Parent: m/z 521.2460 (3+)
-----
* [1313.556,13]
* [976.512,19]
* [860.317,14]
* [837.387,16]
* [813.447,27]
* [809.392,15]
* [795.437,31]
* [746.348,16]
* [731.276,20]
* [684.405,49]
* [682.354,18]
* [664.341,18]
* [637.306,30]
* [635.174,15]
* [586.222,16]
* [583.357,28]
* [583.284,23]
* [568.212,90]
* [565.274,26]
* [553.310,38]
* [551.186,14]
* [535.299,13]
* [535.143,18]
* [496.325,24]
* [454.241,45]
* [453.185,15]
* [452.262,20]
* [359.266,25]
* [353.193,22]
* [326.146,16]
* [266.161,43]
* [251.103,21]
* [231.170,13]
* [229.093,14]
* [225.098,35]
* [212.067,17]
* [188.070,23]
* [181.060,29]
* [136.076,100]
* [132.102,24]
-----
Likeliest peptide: QNNNDYETSHKVL, probability 0.99
Molecular formula: C65H100N20O25
Bonds covered: 8 of 12
Taxon: Caenorhabditis elegans
Interpreted peaks:
136.076 immonium Y
568.212 b5-H2O
684.405 y6
454.241 internal-TSHK
266.161 internal-HK
225.098 b2-H2O
795.437 y7-H2O
583.357 y5
813.447 y7
359.266 y3
496.325 y4
132.102 y1
353.193 internal-SHK
452.262 internal-SHKV
731.276 b6-H2O
976.512 y8
326.146 internal-TSH
586.222 b5
453.185 b4-H2O
860.317 b7-H2O
229.093 internal-NN
1313.556 b11-H2O
231.170 y2

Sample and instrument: Taxonomy: Caenorhabditis elegans. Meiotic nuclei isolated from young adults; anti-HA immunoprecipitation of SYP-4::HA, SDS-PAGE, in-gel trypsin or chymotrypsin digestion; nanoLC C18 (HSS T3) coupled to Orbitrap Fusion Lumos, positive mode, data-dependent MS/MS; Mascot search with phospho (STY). Conditions of this sample: strain: syp-4::ha(ie29); gfp::cosa-1(meIs8); genotype: HA-tagged SYP-4, GFP-tagged COSA-1; material: meiotic nuclei from germline; time: young adult (48 hours after L1); medium: peptone-enriched nematode growth medium with E. coli OP50; treatment: bait: anti-HA antibody (SYP-4::HA); extract: anti-HA immunoprecipitation, in-gel digestion. Proteins were proteolysed with chymotrypsin.